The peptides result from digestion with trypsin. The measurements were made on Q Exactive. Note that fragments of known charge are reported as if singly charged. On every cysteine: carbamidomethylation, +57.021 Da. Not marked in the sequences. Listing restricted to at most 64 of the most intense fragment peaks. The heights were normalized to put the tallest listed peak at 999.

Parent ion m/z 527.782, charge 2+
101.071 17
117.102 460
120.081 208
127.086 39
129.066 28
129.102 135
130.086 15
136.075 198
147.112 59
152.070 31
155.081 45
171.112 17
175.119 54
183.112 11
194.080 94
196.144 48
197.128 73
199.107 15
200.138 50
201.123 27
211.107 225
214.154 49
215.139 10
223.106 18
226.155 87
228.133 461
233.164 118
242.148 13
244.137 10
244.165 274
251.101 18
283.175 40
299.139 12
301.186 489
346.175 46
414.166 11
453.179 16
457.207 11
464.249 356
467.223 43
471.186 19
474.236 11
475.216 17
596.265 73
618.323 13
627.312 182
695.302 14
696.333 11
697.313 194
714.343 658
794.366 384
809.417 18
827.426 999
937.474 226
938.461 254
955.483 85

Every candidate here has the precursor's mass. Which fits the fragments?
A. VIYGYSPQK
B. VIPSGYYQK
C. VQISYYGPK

(C)
How many b and y ions match? 2 for A, 2 for B and 9 for C.

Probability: 0.99
Interpreted peaks:
101.071,imm. Q
127.086,GP-CO internal
129.102,y1-H2O
130.086,y1-NH3
136.075,imm. Y
147.112,y1
155.081,GP internal
183.112,IS-H2O internal
200.138,a2
201.123,IS internal
211.107,b2-NH3
214.154,QI-CO internal
223.106,SY-CO internal
226.155,y2-H2O
228.133,b2
242.148,QI internal
244.165,y2
251.101,SY internal
283.175,y3-H2O
301.186,y3
414.166,SYY internal
464.249,y4
471.186,SYYG internal
627.312,y5
696.333,y6-H2O
697.313,y6-NH3
714.343,y6
794.366,b7-NH3
809.417,y7-H2O
827.426,y7
937.474,y8-H2O
938.461,y8-NH3
955.483,y8